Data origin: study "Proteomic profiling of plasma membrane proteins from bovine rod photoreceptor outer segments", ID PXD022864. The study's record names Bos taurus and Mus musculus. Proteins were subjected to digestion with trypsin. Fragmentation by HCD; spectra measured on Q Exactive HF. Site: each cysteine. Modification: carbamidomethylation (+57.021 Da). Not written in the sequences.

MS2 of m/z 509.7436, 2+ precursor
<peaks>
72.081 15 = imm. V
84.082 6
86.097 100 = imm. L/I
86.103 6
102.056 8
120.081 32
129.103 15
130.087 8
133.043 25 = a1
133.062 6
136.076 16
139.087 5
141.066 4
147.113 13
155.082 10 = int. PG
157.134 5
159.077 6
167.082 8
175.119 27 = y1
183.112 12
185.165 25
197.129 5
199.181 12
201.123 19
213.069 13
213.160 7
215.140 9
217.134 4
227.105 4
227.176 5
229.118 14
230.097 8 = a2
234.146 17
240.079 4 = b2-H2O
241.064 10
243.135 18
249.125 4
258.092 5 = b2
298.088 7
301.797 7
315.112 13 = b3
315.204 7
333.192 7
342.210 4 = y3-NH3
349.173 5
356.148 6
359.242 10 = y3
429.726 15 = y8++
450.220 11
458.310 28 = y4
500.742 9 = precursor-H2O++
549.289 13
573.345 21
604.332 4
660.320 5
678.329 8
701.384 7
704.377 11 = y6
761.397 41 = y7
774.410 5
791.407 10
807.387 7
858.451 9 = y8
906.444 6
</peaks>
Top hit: CPGMDVALR [0.99]
Mods: only the fixed ones
Formula: C41H71N13O13S2
Error: -0.9 ppm
Explained intensity: 43%
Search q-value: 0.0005
Order not shown by the fragments: M4-D5, A7-L8